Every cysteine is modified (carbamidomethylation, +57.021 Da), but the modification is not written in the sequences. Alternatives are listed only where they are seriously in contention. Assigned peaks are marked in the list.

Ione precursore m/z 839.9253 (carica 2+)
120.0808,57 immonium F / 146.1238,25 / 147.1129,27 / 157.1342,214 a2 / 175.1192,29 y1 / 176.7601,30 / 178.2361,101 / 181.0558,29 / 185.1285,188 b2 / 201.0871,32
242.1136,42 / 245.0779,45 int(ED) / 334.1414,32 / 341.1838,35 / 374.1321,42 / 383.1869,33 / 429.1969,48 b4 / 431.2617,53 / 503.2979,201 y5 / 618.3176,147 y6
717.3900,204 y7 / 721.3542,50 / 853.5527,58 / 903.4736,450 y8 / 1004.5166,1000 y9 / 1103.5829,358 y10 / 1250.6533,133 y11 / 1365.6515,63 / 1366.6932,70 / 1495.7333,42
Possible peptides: {"ALEDFVTWVDGSAIR": "99%"}
Modifications: none
Formula: C76H115N19O24
Precursor mass error: -0.1 ppm
Explained intensity: 80%

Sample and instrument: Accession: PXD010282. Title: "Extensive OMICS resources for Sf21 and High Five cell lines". Organisms in this study: Spodoptera frugiperda and Trichoplusia ni. Recorded for this sample: strain: High Five; material: cells; extract: tryptic peptides, high pH reversed-phase prefractionated; method: MaxQuant Andromeda peak list, HCD FTMS. Proteins were cut into peptides with trypsin. Peaks come from MaxQuant's processed lists, in which most multiply charged fragments are given as 1+.